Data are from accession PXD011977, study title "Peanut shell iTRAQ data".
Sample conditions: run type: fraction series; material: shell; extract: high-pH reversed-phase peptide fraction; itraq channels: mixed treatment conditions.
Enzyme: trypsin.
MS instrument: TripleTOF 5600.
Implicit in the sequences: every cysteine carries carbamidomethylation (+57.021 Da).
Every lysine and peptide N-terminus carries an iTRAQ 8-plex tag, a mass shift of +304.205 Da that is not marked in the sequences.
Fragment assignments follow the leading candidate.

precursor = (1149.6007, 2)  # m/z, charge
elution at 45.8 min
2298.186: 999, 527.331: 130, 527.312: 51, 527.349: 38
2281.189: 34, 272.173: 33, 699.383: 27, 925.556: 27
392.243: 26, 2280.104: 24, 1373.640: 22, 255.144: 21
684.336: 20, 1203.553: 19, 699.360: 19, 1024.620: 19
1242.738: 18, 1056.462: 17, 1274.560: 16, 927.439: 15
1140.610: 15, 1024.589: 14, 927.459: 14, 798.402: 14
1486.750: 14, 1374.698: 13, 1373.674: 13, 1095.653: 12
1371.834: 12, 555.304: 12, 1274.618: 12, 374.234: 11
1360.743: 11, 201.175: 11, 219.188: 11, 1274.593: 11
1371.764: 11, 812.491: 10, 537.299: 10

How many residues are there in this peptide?
18 residues.

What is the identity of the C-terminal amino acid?
R, arginine.

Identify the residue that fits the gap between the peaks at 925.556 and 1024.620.
The separation is 99.064, consistent with valine (V) at residue mass 99.068.

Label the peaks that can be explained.
272.173 = y(2) +PR, 527.331 = y(5) +GVV, 699.383 = y(7) +GN[Deamidated], 925.556 = y(9) +LL, 1024.620 = y(10) +V, 1095.653 = y(11) +A, 1242.738 = y(12) +F, 1371.764 = y(13) +E, 392.243 = b(1) +S, 555.304 = b(2) +Y, 798.402 = b(4) +EN, 927.439 = b(5) +E, 1056.462 = b(6) +E, 1203.553 = b(7) +F, 1274.593 = b(8) +A, 1373.640 = b(9) +V, 1486.750 = b(10) +L, 255.144 = y(2)-NH3, 537.299 = b(2)-H2O, 527.312 = a(2), 1140.610 = parent-H2O²⁺

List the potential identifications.
SYENEEFAVLLGN[Deamidated]GVVPR, probability 99%

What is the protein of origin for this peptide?
Semialdehyde dehydrogenase NAD-binding domain-containing protein (Ahy_A10g049498, A0A445B796), residues 331 to 348 (not unique: other genes encoding it, 1).

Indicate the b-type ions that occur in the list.
b1, b2, b4, b5, b6, b7, b8, b9 and b10.

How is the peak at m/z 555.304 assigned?
The ion b(2) accounts for m/z 555.304: the first 2 residues (SY), charge 1+.